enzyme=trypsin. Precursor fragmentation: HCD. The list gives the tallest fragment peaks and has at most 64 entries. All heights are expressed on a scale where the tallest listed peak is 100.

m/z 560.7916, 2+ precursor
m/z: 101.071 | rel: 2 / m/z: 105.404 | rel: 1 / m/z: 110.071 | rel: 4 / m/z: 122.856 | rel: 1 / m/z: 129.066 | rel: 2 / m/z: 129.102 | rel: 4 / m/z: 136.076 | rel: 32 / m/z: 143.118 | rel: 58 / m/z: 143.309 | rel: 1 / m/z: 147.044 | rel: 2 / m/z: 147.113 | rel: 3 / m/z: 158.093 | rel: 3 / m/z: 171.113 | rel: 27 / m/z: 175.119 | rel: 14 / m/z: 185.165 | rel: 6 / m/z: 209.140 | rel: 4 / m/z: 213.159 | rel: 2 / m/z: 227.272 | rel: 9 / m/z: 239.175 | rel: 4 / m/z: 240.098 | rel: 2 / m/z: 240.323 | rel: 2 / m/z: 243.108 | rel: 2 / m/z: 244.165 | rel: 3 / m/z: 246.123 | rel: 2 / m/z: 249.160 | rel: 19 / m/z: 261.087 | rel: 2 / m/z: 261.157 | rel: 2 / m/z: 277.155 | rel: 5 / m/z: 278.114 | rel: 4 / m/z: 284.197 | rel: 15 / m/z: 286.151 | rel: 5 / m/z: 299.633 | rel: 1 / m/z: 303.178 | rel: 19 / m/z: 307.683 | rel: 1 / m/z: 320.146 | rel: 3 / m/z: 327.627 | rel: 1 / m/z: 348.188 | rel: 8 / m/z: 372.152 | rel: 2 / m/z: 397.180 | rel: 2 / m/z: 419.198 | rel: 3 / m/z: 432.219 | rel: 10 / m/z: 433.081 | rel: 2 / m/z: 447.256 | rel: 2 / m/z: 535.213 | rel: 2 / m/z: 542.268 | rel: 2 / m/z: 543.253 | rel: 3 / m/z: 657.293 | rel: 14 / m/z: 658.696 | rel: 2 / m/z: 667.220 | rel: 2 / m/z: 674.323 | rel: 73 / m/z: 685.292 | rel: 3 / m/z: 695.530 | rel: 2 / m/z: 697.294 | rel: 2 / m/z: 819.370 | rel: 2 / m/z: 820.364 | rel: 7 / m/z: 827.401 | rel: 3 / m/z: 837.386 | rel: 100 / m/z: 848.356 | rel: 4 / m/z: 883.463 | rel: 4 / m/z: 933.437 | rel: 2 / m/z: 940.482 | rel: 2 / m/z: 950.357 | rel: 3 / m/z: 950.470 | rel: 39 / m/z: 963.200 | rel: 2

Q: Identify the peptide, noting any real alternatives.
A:
1) GLLYNQEQR (very strong)

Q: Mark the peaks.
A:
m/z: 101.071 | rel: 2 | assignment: imm. Q / m/z: 105.404 | rel: 1 | assignment: unassigned / m/z: 110.071 | rel: 4 | assignment: unassigned / m/z: 122.856 | rel: 1 | assignment: unassigned / m/z: 129.066 | rel: 2 | assignment: unassigned / m/z: 129.102 | rel: 4 | assignment: unassigned / m/z: 136.076 | rel: 32 | assignment: imm. Y / m/z: 143.118 | rel: 58 | assignment: a2 / m/z: 143.309 | rel: 1 | assignment: unassigned / m/z: 147.044 | rel: 2 | assignment: unassigned / m/z: 147.113 | rel: 3 | assignment: unassigned / m/z: 158.093 | rel: 3 | assignment: y1-NH3 / m/z: 171.113 | rel: 27 | assignment: b2 / m/z: 175.119 | rel: 14 | assignment: y1 / m/z: 185.165 | rel: 6 | assignment: unassigned / m/z: 209.140 | rel: 4 | assignment: unassigned / m/z: 213.159 | rel: 2 | assignment: unassigned / m/z: 227.272 | rel: 9 | assignment: unassigned / m/z: 239.175 | rel: 4 | assignment: unassigned / m/z: 240.098 | rel: 2 | assignment: unassigned / m/z: 240.323 | rel: 2 | assignment: unassigned / m/z: 243.108 | rel: 2 | assignment: internal NQ / m/z: 244.165 | rel: 3 | assignment: unassigned / m/z: 246.123 | rel: 2 | assignment: unassigned / m/z: 249.160 | rel: 19 | assignment: internal LY-CO / m/z: 261.087 | rel: 2 | assignment: unassigned / m/z: 261.157 | rel: 2 | assignment: unassigned / m/z: 277.155 | rel: 5 | assignment: internal LY / m/z: 278.114 | rel: 4 | assignment: internal YN / m/z: 284.197 | rel: 15 | assignment: b3 / m/z: 286.151 | rel: 5 | assignment: y2-NH3 / m/z: 299.633 | rel: 1 | assignment: unassigned / m/z: 303.178 | rel: 19 | assignment: y2 / m/z: 307.683 | rel: 1 | assignment: unassigned / m/z: 320.146 | rel: 3 | assignment: unassigned / m/z: 327.627 | rel: 1 | assignment: unassigned / m/z: 348.188 | rel: 8 | assignment: unassigned / m/z: 372.152 | rel: 2 | assignment: internal NQE / m/z: 397.180 | rel: 2 | assignment: unassigned / m/z: 419.198 | rel: 3 | assignment: y6^2 / m/z: 432.219 | rel: 10 | assignment: y3 / m/z: 433.081 | rel: 2 | assignment: unassigned / m/z: 447.256 | rel: 2 | assignment: b4 / m/z: 535.213 | rel: 2 | assignment: internal YNQE / m/z: 542.268 | rel: 2 | assignment: y4-H2O / m/z: 543.253 | rel: 3 | assignment: y4-NH3 / m/z: 657.293 | rel: 14 | assignment: y5-NH3 / m/z: 658.696 | rel: 2 | assignment: unassigned / m/z: 667.220 | rel: 2 | assignment: unassigned / m/z: 674.323 | rel: 73 | assignment: y5 / m/z: 685.292 | rel: 3 | assignment: unassigned / m/z: 695.530 | rel: 2 | assignment: unassigned / m/z: 697.294 | rel: 2 | assignment: unassigned / m/z: 819.370 | rel: 2 | assignment: y6-H2O / m/z: 820.364 | rel: 7 | assignment: y6-NH3 / m/z: 827.401 | rel: 3 | assignment: unassigned / m/z: 837.386 | rel: 100 | assignment: y6 / m/z: 848.356 | rel: 4 | assignment: unassigned / m/z: 883.463 | rel: 4 | assignment: unassigned / m/z: 933.437 | rel: 2 | assignment: y7-NH3 / m/z: 940.482 | rel: 2 | assignment: unassigned / m/z: 950.357 | rel: 3 | assignment: unassigned / m/z: 950.470 | rel: 39 | assignment: y7 / m/z: 963.200 | rel: 2 | assignment: unassigned